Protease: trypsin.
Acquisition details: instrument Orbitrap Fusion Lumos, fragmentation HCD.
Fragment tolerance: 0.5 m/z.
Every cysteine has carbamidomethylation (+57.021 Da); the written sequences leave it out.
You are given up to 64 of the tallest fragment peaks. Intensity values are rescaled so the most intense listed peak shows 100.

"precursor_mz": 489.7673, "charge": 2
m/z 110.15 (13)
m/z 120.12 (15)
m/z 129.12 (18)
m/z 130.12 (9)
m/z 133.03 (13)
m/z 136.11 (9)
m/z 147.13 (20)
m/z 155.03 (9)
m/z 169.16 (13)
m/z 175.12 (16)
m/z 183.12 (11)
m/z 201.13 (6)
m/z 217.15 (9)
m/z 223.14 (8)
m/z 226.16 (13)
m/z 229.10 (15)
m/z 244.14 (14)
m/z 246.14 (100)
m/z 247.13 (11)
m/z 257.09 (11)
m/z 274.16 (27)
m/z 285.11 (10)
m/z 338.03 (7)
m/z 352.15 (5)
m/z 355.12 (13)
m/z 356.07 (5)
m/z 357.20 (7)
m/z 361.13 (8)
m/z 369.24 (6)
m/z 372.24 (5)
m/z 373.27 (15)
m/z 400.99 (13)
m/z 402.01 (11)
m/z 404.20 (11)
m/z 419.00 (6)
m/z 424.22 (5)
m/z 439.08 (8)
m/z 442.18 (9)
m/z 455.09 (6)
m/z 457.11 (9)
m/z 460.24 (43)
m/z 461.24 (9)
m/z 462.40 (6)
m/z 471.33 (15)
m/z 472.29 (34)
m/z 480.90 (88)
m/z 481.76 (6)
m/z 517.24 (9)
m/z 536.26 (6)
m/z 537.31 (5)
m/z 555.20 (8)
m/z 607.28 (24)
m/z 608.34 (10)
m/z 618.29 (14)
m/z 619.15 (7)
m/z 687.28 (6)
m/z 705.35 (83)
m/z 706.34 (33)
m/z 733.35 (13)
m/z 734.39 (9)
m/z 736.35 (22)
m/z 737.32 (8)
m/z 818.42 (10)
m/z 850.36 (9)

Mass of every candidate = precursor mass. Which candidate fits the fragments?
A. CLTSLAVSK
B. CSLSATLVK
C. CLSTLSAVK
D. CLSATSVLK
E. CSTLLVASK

C: CLSTLSAVK.

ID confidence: 99%
Annotation: 129.12 = y_1-H2O; 133.03 = a_1; 147.13 = y_1; 229.10 = y_2-NH3; 246.14 = y_2 or a_2; 274.16 = b_2; 361.13 = b_3; 404.20 = y_4; 480.90 = p-H2O 2+; 517.24 = y_5; 618.29 = y_6; 619.15 = y_6 13C; 687.28 = y_7-H2O; 705.35 = y_7; 706.34 = y_7 13C; 733.35 = b_7; 818.42 = y_8